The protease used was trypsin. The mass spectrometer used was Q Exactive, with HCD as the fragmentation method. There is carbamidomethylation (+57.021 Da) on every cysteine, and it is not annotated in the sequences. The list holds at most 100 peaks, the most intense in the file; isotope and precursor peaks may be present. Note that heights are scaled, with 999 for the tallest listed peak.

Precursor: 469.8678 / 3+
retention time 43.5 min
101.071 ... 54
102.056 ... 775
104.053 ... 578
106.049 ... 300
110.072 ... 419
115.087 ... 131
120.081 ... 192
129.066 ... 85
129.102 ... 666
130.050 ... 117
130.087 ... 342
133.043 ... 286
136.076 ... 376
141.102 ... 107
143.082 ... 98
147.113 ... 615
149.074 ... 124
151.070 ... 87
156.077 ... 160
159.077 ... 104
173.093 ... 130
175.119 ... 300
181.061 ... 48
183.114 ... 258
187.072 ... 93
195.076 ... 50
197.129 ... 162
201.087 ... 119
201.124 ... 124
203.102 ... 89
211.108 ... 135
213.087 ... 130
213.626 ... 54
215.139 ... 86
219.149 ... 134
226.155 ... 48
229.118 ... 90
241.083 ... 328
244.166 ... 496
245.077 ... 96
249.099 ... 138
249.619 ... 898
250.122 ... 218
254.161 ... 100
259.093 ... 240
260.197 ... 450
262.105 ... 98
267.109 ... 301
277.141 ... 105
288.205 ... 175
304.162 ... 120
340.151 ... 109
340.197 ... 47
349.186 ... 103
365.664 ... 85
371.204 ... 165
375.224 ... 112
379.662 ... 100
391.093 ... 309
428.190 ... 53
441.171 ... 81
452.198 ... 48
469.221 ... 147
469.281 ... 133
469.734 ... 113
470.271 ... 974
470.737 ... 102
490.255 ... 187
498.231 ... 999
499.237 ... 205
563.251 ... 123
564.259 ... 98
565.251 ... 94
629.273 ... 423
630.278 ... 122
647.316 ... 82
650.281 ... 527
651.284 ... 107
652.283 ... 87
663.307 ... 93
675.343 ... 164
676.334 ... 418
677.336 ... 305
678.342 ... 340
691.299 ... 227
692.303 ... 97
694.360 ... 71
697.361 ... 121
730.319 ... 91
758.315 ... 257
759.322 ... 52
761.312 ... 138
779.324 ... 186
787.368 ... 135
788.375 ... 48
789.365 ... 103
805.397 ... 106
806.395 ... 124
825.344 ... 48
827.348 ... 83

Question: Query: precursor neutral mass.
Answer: 1406.582 Da = 3 × (m/z − 1.00728).

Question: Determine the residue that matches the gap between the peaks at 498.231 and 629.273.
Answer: The gap comes to 131.042. The residue that fits is methionine (M), residue mass 131.040.

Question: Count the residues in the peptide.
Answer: Residue count: 11.

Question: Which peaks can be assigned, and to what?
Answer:
102.06	imm(E)
104.05	imm(M)
129.10	y1-18
130.09	y1-17
133.04	imm(C(cam))
147.11	y1
249.62	b4^2+
250.12	b4^2+ M+1
254.16	b2
260.20	y2
375.22	y3
379.66	b6^2+
391.09	internal-CDD
490.26	y4
498.23	b4
499.24	b4 M+1
629.27	b5
630.28	b5 M+1
650.28	y5
651.28	y5 M+1
652.28	y5 M+2
730.32	a6
758.32	b6
759.32	b6 M+1
761.31	y6-18
779.32	y6

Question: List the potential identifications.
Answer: PREDMECDDLK
Conf.: 0.99